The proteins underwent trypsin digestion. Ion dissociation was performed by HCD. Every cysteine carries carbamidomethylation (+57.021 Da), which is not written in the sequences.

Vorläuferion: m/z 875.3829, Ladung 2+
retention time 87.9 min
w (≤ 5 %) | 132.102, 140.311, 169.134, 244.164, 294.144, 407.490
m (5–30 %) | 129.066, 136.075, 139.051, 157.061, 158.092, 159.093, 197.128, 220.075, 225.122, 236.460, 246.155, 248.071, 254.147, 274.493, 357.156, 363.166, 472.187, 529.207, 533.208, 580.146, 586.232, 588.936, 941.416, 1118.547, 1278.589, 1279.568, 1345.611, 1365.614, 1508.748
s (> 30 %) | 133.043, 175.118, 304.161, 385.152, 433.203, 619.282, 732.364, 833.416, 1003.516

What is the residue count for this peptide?
14 residues.

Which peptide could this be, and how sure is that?
1. (pyro)-QICSCDGLTIWEER | high

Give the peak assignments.
  133.04 imm. C(cam)
  158.09 y1-NH3+
  159.09 imm. W
  175.12 y1+
  197.13 a2+
  220.08 int. CS-CO
  225.12 b2+
  248.07 int. CS
  304.16 y2+
  357.16 a3+
  385.15 b3+
  433.20 y3+
  472.19 b4+
  619.28 y4+
  732.36 y5+
  833.42 y6+
  1003.52 y8+
  1118.55 y9+
  1278.59 y10+
  1365.61 y11+

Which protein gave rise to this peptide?
Copper chaperone for superoxide dismutase (CCS, O14618), residues 242 to 255.

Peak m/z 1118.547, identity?
That's y9+ at m/z 1118.547, in other words the last 9 residues (DGLTIWEER), charge 1+.

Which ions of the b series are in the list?
b2, b3 and b4.

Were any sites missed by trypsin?
None present.